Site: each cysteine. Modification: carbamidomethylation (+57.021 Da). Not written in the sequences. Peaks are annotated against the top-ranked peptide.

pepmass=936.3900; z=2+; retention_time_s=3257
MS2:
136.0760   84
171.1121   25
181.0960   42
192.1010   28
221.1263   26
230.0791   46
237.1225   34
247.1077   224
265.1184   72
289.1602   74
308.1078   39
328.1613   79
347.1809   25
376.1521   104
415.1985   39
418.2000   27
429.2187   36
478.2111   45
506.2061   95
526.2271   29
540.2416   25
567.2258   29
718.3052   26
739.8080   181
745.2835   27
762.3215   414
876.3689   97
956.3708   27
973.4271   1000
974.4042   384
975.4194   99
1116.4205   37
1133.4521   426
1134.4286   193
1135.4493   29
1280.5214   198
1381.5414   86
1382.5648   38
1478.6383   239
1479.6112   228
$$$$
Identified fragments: y8 (973.4271) | y9 (1133.4521) | y6 (762.3215) | y12 (1478.6383) | b2-H2O (247.1077) | y10 (1280.5214) | y12++ (739.8080) | b3-H2O (376.1521) | y7 (876.3689) | int. PTFC (506.2061) | y11 (1381.5414) | immonium Y (136.0760) | y2 (289.1602) | b2 (265.1184) | y8-H2O++ (478.2111) | int. FC (308.1078) | y9-NH3 (1116.4205) | a2 (237.1225) | y9++ (567.2258) | y3 (418.2000) | y6-NH3 (745.2835) | y8-NH3 (956.3708)
Candidates:
  YTEPTFCPNPSCENR: 99%
Monoisotopic mass: 1870.7614 Da
Mass error: +2.1 ppm
Bonds covered: 10 of 14
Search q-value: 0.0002
Observed mass: 1870.765 Da
Stretches of unproven order: Y1-T2, P10-C12, N14-R15

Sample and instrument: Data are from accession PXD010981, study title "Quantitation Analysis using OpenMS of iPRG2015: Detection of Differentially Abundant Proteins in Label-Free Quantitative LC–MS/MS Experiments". The sample was taken from Saccharomyces cerevisiae. Digest: trypsin. MS2 spectra: HCD, acquired on Q Exactive.